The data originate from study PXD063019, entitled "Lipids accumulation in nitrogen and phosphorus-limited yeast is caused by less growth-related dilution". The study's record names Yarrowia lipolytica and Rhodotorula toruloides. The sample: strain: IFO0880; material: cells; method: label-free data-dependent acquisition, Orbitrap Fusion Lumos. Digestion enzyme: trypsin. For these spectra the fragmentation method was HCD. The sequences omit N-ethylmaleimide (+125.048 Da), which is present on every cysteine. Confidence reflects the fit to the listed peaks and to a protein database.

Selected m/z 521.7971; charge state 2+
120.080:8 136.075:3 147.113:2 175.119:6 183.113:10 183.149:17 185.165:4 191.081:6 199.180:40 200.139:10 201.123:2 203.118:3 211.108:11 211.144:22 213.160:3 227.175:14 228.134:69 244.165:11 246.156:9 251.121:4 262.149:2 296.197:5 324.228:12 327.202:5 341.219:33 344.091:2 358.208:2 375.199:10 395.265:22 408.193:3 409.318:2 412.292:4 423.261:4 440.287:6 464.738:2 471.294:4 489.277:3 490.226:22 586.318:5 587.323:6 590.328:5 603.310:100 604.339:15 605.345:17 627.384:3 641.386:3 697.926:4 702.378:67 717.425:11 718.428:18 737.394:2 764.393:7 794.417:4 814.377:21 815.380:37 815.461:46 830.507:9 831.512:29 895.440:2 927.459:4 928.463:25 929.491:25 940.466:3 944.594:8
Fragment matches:
| m/z | ion |
|---|---|
| 175.119 | y1+ |
| 185.165 | int LV-CO |
| 200.139 | a2+ |
| 211.108 | b2-NH3+ |
| 213.160 | int LV |
| 228.134 | b2+ |
| 246.156 | y2+ |
| 327.202 | int NLV |
| 341.219 | b3+ |
| 375.199 | y3+ |
| 412.292 | a4+ |
| 423.261 | b4-NH3+ |
| 440.287 | b4+ |
| 490.226 | y4+ |
| 603.310 | y5+ |
| 702.378 | y6+ |
| 815.461 | y7+ |
Top hit: LNLVLDEAR, 99%
PTMs: none
Formula: C45H79N13O15
Calculated monoisotopic mass: 1041.5819 Da
Error: -2.1 ppm
Intensity explained: 47%
Bonds covered: 7 of 8
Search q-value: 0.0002
Neutral mass: 1041.580 Da
Peptide ends: one end was not made by the enzyme
Residues whose order the peaks leave open: L1-N2